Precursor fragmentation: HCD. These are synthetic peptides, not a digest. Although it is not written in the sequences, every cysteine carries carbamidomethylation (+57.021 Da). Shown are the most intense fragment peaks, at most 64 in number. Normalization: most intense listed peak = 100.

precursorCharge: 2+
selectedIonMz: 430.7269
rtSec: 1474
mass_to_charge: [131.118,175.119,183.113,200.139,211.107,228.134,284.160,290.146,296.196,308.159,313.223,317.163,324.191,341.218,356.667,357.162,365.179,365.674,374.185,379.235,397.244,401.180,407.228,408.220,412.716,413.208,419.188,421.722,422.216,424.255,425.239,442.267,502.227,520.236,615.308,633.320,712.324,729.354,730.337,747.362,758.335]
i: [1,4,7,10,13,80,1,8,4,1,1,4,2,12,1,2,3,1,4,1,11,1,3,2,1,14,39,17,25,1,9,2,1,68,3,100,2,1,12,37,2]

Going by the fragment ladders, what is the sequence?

Given a precursor m/z of 430.7269 and a charge of 2+, the neutral mass equals 859.439 Da.

y series, reading in from the C-terminus, initial value water plus a proton (19.018):
y1 175.119: +156.101 = R
y2 290.146: +115.027 = D
y3 419.188: +129.042 = E
y4 520.236: +101.048 = T
y5 633.320: +113.084 = L/I
y6 747.362: +114.042 = N
From: last y ion; to: whole peptide (MH+); difference: 113.08 = L/I

The b ladder begins at 1.007 (a proton) and is read from the N-terminus:
b2 228.134: +227.127 = a gap that fits A + R, or L/I + N, or Q + V (order open)
b3 341.218: +113.084 = L/I
b4 442.267: +101.049 = T
Subtracting water and the last b ion from MH+: 400.17 = an unassigned stretch

The peptide in the match is LNLTEDR, at 859.440 Da by calculation. Telling L from I takes more than these masses.

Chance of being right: 0.99
Ion assignments: y(5) at 633.320; b(2) at 228.134; y(4) at 520.236; y(3) at 419.188; y(6) at 747.362; parent-NH3++ at 422.216; parent-H2O++ at 421.722; b(2)-NH3 at 211.107; b(3) at 341.218; y(6)-NH3 at 730.337; a(2) at 200.139; b(4)-NH3 at 425.239; y(2) at 290.146; y(1) at 175.119; y(6)++ at 374.185; y(5)++ at 317.163; y(5)-H2O at 615.308; y(6)-H2O++ at 365.179; b(4) at 442.267; b(3)-NH3 at 324.191; y(6)-NH3++ at 365.674; b(4)-H2O at 424.255; y(3)-H2O at 401.180; y(6)-H2O at 729.354; y(4)-H2O at 502.227; y(5)-H2O++ at 308.159; a(3) at 313.223